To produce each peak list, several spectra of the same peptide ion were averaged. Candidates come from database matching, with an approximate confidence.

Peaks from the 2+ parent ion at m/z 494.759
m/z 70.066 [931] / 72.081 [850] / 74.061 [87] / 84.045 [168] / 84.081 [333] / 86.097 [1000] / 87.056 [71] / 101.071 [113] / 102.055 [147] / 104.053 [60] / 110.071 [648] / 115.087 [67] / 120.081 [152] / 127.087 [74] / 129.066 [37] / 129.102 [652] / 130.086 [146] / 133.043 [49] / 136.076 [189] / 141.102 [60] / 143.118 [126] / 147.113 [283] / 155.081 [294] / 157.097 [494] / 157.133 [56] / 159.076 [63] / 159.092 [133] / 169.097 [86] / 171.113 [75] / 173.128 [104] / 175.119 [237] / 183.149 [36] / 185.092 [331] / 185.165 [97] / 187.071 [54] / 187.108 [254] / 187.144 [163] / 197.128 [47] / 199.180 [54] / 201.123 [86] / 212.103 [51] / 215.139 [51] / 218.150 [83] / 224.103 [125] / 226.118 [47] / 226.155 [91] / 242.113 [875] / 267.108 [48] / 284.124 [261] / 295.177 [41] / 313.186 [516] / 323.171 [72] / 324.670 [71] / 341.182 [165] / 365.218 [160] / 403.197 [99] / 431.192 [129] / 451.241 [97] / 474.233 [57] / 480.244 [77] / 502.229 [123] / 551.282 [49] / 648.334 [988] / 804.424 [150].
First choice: SPGVPADFAK [99%]
Share of listed intensity explained: 67%; Protein: Glutamate-1-semialdehyde 2,1-aminomutase (hemL, P23893); Protein's organism: Escherichia coli
Fragment ions: 147.113 is y1 | 218.150 is y2 | 365.218 is y3 | 480.244 is y4 | 551.282 is y5 | 648.334 is y6 | 324.670 is y6^2 | 804.424 is y8 | 451.241 is y9^2 | 185.092 is b2 | 242.113 is b3 | 341.182 is b4 | 129.102 is y1-18 | 130.086 is y1-17 | 201.123 is y2-17 | 224.103 is b3-18 | 323.171 is b4-18 | 157.097 is a2 | 313.186 is a4 | 127.087 is int. PG-28 | 141.102 is int. PA-28 | 155.081 is int. PG | 159.076 is int. AD-28 | 169.097 is int. PA | 187.071 is int. AD | 197.128 is int. VP | 284.124 is int. PAD | 431.192 is int. PADF | 502.229 is int. PADFA | 70.066 is imm P | 72.081 is imm V | 84.081 is imm K-17 | 120.081 is imm F

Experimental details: Species: Escherichia coli. Fragmentation used: HCD.